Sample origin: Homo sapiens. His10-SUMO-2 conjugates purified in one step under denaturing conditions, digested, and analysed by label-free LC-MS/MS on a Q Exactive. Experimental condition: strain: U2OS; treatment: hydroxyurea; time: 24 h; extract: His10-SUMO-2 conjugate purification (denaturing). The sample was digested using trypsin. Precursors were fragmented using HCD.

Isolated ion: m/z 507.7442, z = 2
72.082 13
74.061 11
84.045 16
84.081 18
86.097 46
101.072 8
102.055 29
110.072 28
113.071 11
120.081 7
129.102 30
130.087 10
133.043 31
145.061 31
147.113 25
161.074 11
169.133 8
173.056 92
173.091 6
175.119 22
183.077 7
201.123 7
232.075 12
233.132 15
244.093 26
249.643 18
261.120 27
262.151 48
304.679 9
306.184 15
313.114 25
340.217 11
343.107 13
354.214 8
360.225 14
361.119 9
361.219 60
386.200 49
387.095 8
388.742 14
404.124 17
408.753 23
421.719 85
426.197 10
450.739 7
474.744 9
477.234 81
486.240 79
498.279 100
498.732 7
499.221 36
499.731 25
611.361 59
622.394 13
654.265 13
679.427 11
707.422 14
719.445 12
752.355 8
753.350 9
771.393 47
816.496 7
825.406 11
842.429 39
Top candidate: (+43.01)-EAC(+57.02)LHVSR
Match probability: 99%
Chemical formula: C40H67N15O14S
Calculated mass: 1013.4713 Da
Precursor error: +2.5 ppm
Matched intensity: 58%
Stretches of unproven order: none
Matched peaks:
72.08	immonium V
84.05	immonium E-H2O
86.10	immonium L/I
102.06	immonium E
110.07	immonium H
133.04	immonium C(cam)
145.06	a1
173.06	b1
175.12	y1
232.08	internal-AC(+57.02)
244.09	b2
249.64	y4 2+
262.15	y2
306.18	y5 2+
361.22	y3
386.20	y6 2+
404.12	b3
421.72	y7 2+
498.28	y4
498.73	parent-H2O 2+
611.36	y5
654.27	b5
771.39	y6
825.41	y7-NH3
842.43	y7